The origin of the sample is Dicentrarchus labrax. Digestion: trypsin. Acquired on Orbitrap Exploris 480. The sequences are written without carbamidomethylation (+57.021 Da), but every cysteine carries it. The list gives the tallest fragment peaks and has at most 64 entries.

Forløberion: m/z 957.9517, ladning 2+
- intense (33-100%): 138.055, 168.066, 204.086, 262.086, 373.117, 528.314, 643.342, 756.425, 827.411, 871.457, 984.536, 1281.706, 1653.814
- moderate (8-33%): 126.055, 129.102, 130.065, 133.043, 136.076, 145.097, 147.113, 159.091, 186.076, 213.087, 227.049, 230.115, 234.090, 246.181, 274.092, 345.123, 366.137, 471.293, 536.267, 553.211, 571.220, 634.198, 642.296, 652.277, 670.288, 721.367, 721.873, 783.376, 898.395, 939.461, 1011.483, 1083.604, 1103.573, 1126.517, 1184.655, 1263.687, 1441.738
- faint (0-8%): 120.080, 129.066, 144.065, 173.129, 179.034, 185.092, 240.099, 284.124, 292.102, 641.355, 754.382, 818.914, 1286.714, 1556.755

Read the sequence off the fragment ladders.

The precursor is at m/z 957.9517, its charge is 2+, and its neutral mass is 1913.889 Da.

Stepping through the y ions from the C-terminus, beginning from water plus a proton (19.018):
y1 147.113: +128.095 = K
y2 246.181: +99.068 = V
y4 471.293: +225.112 = perhaps P + Q (order unknown)
y5 528.314: +57.021 = G
y6 643.342: +115.028 = a mass that would fit D
y7 756.425: +113.083 = L/I
y8 871.457: +115.032 = D
y9 984.536: +113.079 = L/I
y10 1083.604: +99.068 = V
y11 1184.655: +101.051 = T
y12 1281.706: +97.051 = P
y13 1441.738: +160.032 = C(+57.02)
y14 1556.755: +115.017 = D
y15 1653.814: +97.059 = P
From: last y ion; to: whole peptide (MH+); difference: 261.08 = perhaps C(+57.02) + T, or M(+15.99) + N (order unknown)

In the b series, reading runs from the N-terminus and begins at a proton (1.007):
b2 262.086: +261.079 = perhaps C(+57.02) + T, or M(+15.99) + N (order unknown)
b 634.198: +372.112 = a gap of unknown composition

So far the sequence reads [gap 261.079]PDCPTVLDL[gap 115.028]G[gap 225.112]VK, with masses in place of the unread parts. Read L as L or I.

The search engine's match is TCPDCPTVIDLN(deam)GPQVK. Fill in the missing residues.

261.079: TC(cam), 261.078 by calculation
115.028: N(deam), 115.027 by calculation
225.112: PQ, 225.111 by calculation
Its calculated mass is 1913.886 Da, and the precursor gives 1913.889.

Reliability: 0.99
Ion assignments: 129.102 -> y(1)-H2O | 133.043 -> imm. C(cam) | 147.113 -> y(1) | 185.092 -> internal PD-CO | 213.087 -> internal PD | 234.090 -> a(2) | 246.181 -> y(2) | 262.086 -> b(2) | 373.117 -> internal CPD | 471.293 -> y(4) | 528.314 -> y(5) | 571.220 -> internal PDCPT | 634.198 -> b(5) | 641.355 -> y(12)++ | 643.342 -> y(6) | 670.288 -> internal PDCPTV | 721.367 -> y(13)++ | 721.873 -> y(13)++ 13C | 756.425 -> y(7) | 827.411 -> y(15)++ | 871.457 -> y(8) | 984.536 -> y(9) | 1083.604 -> y(10) | 1184.655 -> y(11) | 1263.687 -> y(12)-H2O | 1281.706 -> y(12) | 1441.738 -> y(13) | 1556.755 -> y(14) | 1653.814 -> y(15)